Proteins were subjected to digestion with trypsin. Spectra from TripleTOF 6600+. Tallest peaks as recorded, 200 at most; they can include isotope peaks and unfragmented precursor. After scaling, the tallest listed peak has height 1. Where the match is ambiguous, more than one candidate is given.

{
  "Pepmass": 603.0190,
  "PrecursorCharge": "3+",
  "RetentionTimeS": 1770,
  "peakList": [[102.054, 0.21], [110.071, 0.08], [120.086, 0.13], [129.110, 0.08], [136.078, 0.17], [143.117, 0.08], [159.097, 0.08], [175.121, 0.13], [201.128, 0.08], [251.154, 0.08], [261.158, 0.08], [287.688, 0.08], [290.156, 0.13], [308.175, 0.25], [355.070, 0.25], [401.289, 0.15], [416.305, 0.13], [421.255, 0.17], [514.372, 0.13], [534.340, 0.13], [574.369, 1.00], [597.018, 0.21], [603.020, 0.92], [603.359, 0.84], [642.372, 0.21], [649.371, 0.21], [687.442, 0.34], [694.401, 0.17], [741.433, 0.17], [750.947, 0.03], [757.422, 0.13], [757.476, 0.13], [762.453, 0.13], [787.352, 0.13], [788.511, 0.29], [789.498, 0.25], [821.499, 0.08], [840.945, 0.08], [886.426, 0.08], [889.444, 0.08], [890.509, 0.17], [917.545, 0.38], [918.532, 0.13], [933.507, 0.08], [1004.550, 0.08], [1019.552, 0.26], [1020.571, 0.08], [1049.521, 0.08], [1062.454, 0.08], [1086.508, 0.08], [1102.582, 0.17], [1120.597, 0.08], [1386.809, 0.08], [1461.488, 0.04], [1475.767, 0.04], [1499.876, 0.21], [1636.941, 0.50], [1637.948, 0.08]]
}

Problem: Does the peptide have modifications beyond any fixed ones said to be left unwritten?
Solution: No, none.

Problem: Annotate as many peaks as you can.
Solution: 175.121 y1 +R, 416.305 y3 +LK, 574.369 y5 +SA, 287.688 y5^2, 687.442 y6 +I, 788.511 y7 +T, 917.545 y8 +E, 1386.809 y12, 1499.876 y13 +L, 1636.941 y14 +H, 308.175 b3 +GIH, 421.255 b4 +L, 534.340 b5 +I, 649.371 b6 +D, 762.453 b7 +L, 890.509 b8 +Q, 1019.552 b9 +E, 1120.597 b10 +T, 741.433 y13-H2O^2, 290.156 b3-H2O, 1102.582 b10-H2O, 143.117 a2, 597.018 p-H2O^3, 603.020 p^3, 102.054 imm(E), 110.071 imm(H), 603.359 p^3+i, 1637.948 y14+i

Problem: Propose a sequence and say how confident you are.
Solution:
- GIHLIDLQETISALKR [very high]

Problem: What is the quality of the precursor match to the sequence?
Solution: The error is -0.6 ppm, given a calculated m/z of 603.0194.

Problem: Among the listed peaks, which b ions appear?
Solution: b3, b4, b5, b6, b7, b8, b9 and b10.

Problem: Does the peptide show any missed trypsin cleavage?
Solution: 1, C-terminal to K15.

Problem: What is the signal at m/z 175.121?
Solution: m/z: 175.121 | Ion: y1 | Description: the last residue (R), charge 1+